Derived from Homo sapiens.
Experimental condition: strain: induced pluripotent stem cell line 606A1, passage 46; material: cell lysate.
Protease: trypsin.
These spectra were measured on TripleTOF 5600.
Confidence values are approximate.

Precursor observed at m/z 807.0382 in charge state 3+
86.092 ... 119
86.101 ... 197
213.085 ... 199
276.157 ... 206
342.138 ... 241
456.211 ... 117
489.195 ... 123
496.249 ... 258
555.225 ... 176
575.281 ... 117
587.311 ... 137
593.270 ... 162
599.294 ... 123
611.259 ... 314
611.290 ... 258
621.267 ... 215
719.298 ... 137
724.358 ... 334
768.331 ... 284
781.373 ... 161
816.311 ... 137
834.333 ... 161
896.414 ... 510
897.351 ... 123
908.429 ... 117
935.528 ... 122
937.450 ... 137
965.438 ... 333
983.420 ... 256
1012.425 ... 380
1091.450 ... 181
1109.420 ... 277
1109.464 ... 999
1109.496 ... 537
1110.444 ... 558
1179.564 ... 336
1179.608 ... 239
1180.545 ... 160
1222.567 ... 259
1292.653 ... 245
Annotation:
276.16: y2
621.27: y5
768.33: y6
1012.43: y8
1109.46: y9
555.23: y9++
1222.57: y10
496.25: b5
611.29: b6
724.36: b7
781.37: b8
896.41: b9
599.29: b12++
1091.45: y9-H2O
593.27: b6-H2O
965.44: b10-H2O
1179.56: b12-H2O
1292.65: b13-H2O
213.09: PD internal
489.20: PDEF internal
Sequence: HSTGIDIGDSLTIPDEFTEDEK
P(correct): 99%
Mods: none; Elemental formula: C103H159N25O42; Monoisotopic mass: 2418.1074 Da; Precursor mass error: -6.1 ppm; Share of listed intensity explained: 58%; Backbone bonds with an ion: 11 of 21; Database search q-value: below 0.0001; Protein match: Mitochondrial adenyl nucleotide antiporter SLC25A24 (SLC25A24, Q6NUK1); Location: 168-189; Precursor neutral mass: 2418.093 Da; Residues the ladder does not order: H1-I5, S10-T12, D15-E16, T18-D20, E21-K22